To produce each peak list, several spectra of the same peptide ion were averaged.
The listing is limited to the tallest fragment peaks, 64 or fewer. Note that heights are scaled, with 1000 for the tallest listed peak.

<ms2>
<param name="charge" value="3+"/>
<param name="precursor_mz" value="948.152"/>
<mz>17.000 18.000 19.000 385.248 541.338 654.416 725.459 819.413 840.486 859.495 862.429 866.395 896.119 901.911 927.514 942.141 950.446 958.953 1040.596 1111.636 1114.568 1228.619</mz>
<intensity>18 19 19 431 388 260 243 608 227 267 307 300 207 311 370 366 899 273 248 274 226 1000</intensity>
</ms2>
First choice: ASVEPMGEESDHVHIIALSDALGVPIR, high
Calculated monoisotopic mass: 2841.4331 Da
Share of listed intensity explained: 68%
Bond coverage: 11 of 26
Stretches of unproven order: A1-V3, P5-M6, G7-I16, G23-V24, P25-R27
Fragment matches: y_3 at 385.248, y_5 at 541.338, y_6 at 654.416, y_7 at 725.459, y_8 at 840.486, y_24^3 at 862.429, b_16^2 at 866.395, b_17^2 at 901.911, y_9 at 927.514, precursor-18^3 at 942.141, y_10 at 1040.596, y_11 at 1111.636, y_21^2 at 1114.568, y_23^2 at 1228.619

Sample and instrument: Biological source: Zea mays. Ion dissociation was performed by CID.